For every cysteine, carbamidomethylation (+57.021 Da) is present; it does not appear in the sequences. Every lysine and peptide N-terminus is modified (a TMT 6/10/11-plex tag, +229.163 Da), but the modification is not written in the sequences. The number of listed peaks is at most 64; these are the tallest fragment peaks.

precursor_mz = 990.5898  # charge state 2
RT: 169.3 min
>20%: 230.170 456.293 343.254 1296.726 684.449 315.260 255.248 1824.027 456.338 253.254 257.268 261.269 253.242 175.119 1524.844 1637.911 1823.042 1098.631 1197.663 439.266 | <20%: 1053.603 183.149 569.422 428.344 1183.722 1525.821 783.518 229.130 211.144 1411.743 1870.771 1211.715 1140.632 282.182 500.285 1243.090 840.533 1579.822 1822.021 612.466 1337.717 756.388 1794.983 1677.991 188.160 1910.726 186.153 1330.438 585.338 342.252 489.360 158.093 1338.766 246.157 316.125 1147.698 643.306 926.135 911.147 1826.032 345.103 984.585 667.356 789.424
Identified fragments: y1 +R at 175.119; y2 +A at 246.157; y4 +PL at 456.293; y5 +E at 585.338; y11 at 1053.603; y12 +S at 1140.632; y13 +G at 1197.663; y14 +V at 1296.726; y15 +D at 1411.743; y16 +L at 1524.844; y17 +I at 1637.911; b1 +L at 343.254; b2 +I at 456.338; b3 +L at 569.422; b4 +D at 684.449; b5 +V at 783.518; b6 +G at 840.533; b8 +SG at 984.585; b10 +GG at 1098.631; b11 +I at 1211.715; y1-NH3 at 158.093; y2-NH3 at 229.130; y4-NH3 at 439.266; a1 at 315.260; a2 at 428.344; a11 at 1183.722; int PL-CO at 183.149; int PL at 211.144; int PLA at 282.182; cleaved tag at 230.170
Possible identities:
  LILDVGSGGGIIAEPLAR, 99%
PTMs: only the fixed ones; Chemical formula: C86[13C]4H155N22[15N]O26; Organism: Mytilus galloprovincialis; Precursor neutral mass: 1979.165 Da; Order not shown by the fragments: I12-A13, P15-L16

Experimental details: Species of origin: Mytilus galloprovincialis. Sample details: material: oocytes; multiplexed conditions: seawater control, DMSO 1.5 M, ethylene glycol 1.5 M, each cryoprotectant with flash freezing or monitored slow freezing; fraction: 6. The digest was prepared with trypsin. Data were collected on LTQ Orbitrap Elite.